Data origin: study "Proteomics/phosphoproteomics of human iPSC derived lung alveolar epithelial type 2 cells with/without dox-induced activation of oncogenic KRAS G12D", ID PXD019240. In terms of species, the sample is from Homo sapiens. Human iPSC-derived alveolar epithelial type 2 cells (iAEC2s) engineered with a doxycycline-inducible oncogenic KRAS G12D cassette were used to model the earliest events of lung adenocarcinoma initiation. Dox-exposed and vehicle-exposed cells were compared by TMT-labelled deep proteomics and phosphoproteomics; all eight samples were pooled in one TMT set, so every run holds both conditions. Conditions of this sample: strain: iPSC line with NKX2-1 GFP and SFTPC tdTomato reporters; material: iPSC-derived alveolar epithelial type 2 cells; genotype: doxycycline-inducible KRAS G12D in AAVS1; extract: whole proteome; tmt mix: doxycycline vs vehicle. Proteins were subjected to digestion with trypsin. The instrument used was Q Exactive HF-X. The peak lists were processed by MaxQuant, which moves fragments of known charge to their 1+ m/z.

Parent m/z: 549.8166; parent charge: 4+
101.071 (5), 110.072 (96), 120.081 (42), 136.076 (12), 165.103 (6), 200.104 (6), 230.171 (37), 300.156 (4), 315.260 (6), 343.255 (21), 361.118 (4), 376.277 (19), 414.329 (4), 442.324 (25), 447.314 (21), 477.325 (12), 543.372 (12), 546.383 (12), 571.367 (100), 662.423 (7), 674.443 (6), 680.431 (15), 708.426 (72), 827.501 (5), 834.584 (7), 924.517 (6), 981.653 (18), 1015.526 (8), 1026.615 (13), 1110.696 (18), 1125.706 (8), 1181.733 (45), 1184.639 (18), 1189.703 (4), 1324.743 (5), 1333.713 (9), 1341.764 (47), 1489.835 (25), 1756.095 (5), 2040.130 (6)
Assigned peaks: 110.072 = immonium H; 120.081 = immonium F; 230.171 = whole tag; 315.260 = a1; 343.255 = b1; 361.118 = internal C(cam)AE; 376.277 = y1; 414.329 = a2; 442.324 = b2; 477.325 = y2; 543.372 = a3; 571.367 = b3; 680.431 = a4; 708.426 = b4; 834.584 = y3; 981.653 = y4; 1015.526 = b6; 1110.696 = y5; 1181.733 = y6; 1324.743 = y7-NH3; 1341.764 = y7
Putative IDs:
1. (tmt)-LVEHFC(cam)AEFK(tmt)TK(tmt): almost certain
PTMs: a TMT 6/10/11-plex tag on the N-terminus, carbamidomethylation on C6, a TMT 6/10/11-plex tag on K10 and a TMT 6/10/11-plex tag on K12 | Chemical formula: C93[13C]12H165N20[15N]3O25S | Precursor error: -0.4 ppm | Backbone bonds with an ion: 11 of 11 | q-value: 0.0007 | From protein: Heat shock protein 105 kDa (HSPH1, Q92598) | Precursor neutral mass: 2195.237 Da | Order taken from the database: none